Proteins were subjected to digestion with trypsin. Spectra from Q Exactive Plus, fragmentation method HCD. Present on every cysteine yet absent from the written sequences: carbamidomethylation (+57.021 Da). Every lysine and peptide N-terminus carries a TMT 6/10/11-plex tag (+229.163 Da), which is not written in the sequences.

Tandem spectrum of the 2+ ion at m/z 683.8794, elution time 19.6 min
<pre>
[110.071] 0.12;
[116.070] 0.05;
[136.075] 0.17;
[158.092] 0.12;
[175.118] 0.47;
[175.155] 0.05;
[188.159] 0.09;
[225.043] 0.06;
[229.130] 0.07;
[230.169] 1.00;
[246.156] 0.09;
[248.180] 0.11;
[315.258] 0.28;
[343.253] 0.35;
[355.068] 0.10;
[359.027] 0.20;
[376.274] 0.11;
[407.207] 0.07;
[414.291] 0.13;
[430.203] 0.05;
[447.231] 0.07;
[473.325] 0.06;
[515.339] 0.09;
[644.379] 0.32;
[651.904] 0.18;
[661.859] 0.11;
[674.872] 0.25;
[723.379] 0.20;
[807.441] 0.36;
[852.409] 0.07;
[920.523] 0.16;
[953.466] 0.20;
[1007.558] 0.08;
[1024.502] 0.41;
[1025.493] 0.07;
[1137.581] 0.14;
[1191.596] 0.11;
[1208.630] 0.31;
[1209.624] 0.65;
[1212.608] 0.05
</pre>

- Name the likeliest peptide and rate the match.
  LATEYISNAR
Match confidence: confident

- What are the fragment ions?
  136.075 Imm-Y | 158.092 y1-17 | 175.118 y1 | 229.130 y2-17 | 230.169 intact tag | 246.156 y2 | 315.258 a1 | 343.253 b1 | 414.291 b2 | 430.203 y4-17 | 447.231 y4 | 515.339 b3 | 644.379 b4 | 674.872 prec-18^2 | 723.379 y6 | 807.441 b5 | 852.409 y7 | 920.523 b6 | 953.466 y8 | 1007.558 b7 | 1024.502 y9

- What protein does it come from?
  Inhibitor of growth protein 4 (ING4, Q5ZKY4), residues 45 to 54.